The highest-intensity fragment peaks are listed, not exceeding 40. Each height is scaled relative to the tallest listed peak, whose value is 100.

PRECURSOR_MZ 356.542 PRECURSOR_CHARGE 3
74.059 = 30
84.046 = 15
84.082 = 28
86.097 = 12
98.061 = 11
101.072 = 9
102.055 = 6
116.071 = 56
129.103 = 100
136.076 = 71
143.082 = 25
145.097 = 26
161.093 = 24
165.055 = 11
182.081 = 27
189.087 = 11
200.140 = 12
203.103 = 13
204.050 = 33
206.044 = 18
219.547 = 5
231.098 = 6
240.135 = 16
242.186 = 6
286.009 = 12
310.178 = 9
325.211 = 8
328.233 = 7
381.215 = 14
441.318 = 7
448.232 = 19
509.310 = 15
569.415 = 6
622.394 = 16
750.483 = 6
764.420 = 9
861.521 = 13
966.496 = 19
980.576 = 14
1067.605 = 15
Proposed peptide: STEKIKAKY [secure, 99%]
PTMs: none
Intensity explained: 45%
Order not shown by the fragments: none
Explained peaks:
136.076	immonium Y
74.059	immonium T
84.082	immonium K-NH3
182.081	y(1)
161.093	a(2)
622.394	y(5)
84.046	immonium E-H2O
1067.605	precursor
509.310	y(4)
381.215	y(3)
980.576	y(8)
861.521	y(7)-H2O
86.097	immonium L/I
189.087	b(2)
310.178	y(2)
441.318	int. KIKA
328.233	int. KAK
750.483	y(6)
102.055	immonium E

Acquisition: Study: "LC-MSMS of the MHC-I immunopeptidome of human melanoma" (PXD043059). Source organism: Homo sapiens. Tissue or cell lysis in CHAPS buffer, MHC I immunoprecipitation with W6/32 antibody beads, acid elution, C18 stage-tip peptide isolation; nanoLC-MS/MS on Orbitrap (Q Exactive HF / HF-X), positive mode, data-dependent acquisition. Sample details: extract: MHC class I immunoprecipitated peptides. The peptides were analyzed without enzymatic digestion.